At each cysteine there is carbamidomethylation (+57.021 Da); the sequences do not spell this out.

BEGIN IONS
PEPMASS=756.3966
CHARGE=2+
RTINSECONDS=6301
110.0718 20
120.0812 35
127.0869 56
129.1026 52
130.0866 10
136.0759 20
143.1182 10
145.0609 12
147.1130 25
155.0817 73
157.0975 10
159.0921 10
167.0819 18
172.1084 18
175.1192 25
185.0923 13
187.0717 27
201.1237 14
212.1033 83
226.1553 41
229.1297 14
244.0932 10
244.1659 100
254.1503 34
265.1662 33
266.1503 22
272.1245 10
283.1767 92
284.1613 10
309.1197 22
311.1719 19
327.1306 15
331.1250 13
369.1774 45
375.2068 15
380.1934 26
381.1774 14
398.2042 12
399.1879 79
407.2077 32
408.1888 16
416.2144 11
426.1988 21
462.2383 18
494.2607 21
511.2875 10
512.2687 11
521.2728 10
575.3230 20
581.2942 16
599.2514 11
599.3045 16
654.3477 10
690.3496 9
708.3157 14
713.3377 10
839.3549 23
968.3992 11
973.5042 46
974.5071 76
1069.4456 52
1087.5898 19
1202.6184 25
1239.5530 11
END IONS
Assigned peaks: 147.1130 is y1 | 244.1659 is y2 | 375.2068 is y3 | 462.2383 is y4 | 575.3230 is y5 | 690.3496 is y6 | 973.5042 is y9 | 155.0817 is b2 | 212.1033 is b3 | 311.1719 is b4 | 426.1988 is b5 | 129.1026 is y1-H2O | 130.0866 is y1-NH3 | 226.1553 is y2-H2O | 408.1888 is b5-H2O | 521.2728 is b6-H2O | 127.0869 is a2 | 283.1767 is a4 | 398.2042 is a5 | 254.1503 is internal-PGV | 266.1503 is internal-PSV-H2O | 272.1245 is internal-GVD | 284.1613 is internal-PSV | 369.1774 is internal-PGVD | 399.1879 is internal-PSVD | 512.2687 is internal-PSVDL | 599.3045 is internal-PSVDLS
Proposed sequence: GPGVDLPSVDLSMPK, very high, 99%
PTMs: none; Elemental formula: C66H110N16O22S; Precursor error: +5.6 ppm; Explained intensity: 56%; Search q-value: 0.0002; From protein: AHNAK nucleoprotein (Ahnak, E9Q616); Protein positions: 5062-5076; Taxon: Mus musculus; Measured neutral mass: 1510.779 Da

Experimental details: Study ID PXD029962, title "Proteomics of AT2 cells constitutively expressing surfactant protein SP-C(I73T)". The sample was prepared from Mus musculus. Sample conditions: strain: C57BL/6J; material: isolated lung alveolar type 2 cells; genotype: Sftpc I73T knock-in (I73T/CreERT). The digestion used trypsin. The spectra come from Q Exactive HF, and fragmentation was by HCD.